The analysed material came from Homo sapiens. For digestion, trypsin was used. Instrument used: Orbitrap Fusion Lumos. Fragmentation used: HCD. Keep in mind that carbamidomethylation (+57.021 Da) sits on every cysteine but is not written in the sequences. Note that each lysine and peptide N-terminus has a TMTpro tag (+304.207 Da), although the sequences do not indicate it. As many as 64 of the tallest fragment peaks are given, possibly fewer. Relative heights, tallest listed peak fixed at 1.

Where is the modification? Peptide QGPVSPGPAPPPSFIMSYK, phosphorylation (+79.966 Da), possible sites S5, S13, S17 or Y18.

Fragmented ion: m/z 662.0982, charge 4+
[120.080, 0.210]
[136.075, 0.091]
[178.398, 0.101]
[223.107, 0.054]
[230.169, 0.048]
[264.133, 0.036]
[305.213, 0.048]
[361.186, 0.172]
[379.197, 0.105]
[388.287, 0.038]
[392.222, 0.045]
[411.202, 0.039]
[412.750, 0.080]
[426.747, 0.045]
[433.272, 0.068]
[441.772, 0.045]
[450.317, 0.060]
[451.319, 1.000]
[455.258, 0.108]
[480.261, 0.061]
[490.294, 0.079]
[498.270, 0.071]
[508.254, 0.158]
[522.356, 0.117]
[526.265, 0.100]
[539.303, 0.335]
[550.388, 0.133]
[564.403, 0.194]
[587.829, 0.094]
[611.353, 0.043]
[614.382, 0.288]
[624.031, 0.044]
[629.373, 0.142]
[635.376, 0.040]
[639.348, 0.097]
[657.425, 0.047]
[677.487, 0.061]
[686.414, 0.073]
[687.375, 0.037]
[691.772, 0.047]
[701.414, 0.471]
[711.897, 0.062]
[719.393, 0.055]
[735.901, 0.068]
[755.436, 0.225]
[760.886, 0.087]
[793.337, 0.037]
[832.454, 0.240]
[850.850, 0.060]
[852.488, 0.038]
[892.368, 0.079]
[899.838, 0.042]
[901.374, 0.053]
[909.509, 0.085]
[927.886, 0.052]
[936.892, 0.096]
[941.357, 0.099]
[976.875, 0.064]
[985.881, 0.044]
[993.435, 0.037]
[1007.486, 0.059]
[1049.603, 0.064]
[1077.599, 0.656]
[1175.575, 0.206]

The modification sits at S5, so the peptide is QGPVS(ph)PGPAPPPSFIMSYK. Placement on S5 fits y10++ at 735.901, b7 at 1007.486 and b9 at 1175.575; placement on S13 does not. The signal assigned to y3 at 701.414, y4 at 832.454 and b9 at 1175.575 is compatible with S5 and not with S17. A modification at S5 accounts for y2 at 614.382, y3 at 701.414 and y4 at 832.454, whereas one at Y18 does not.

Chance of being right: 99%
Fragment ions: {"y1": 451.319, "b9-H3PO4": 1077.599, "y3": 701.414, "y2": 614.382, "y4": 832.454, "b5-H3PO4": 755.436, "F immonium": 120.080, "b9": 1175.575, "int PPPS": 379.197, "int PPPSF": 526.265, "int PPPSFI": 639.348, "Y immonium": 136.075, "b7-H3PO4": 909.509, "b2": 490.294, "b4": 686.414, "b1": 433.272, "y10++": 735.901, "b7": 1007.486, "whole tag": 305.213, "b6-H3PO4": 852.488, "y9++": 687.375}